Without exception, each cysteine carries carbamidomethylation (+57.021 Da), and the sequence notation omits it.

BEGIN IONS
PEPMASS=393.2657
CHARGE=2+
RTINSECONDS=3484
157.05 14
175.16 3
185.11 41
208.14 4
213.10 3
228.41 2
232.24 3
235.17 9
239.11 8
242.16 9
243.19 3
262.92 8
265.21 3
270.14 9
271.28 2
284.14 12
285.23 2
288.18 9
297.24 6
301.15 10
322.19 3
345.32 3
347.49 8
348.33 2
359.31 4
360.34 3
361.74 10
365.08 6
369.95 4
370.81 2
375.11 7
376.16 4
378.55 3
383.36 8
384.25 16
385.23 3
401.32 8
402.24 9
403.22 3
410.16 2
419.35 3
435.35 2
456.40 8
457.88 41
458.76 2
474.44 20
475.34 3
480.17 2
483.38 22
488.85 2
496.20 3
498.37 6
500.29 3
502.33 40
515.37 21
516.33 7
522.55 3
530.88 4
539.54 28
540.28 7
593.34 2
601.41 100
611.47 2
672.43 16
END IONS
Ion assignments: 157.05 -> y1-H2O or a2, 175.16 -> y1, 185.11 -> b2, 270.14 -> y2-H2O, 284.14 -> b3, 288.18 -> y2, 301.15 -> y5(2+), 401.32 -> y3, 498.37 -> b5, 502.33 -> y4, 593.34 -> b6-H2O, 601.41 -> y5, 611.47 -> b6, 672.43 -> y6
Match: IAVTLIR (confidence 99%)
Chemical formula: C36H68N10O9
Monoisotopic mass: 784.5171 Da
Explained intensity: 44%
Cleavages seen: 6 of 6
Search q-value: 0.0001
Protein: Uncharacterized protein (NWMN_0660, A0A0H3K7F8)
Position in protein: 118-124
Taxon: Staphylococcus aureus
Neutral mass: 784.517 Da

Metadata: organism=Staphylococcus aureus subsp. aureus str. Newman. Recorded for this sample: strain: Newman; material: cells; medium: chemically defined medium without methionine; treatment: methionine addition after methionine deprivation; dose: 10 mM methionine; time: 240 min after methionine addition; method: Orbitrap Elite, label-free. Protein cleavage by trypsin. Precursors were fragmented using CID. Fragment m/z values are accurate only to about 0.5.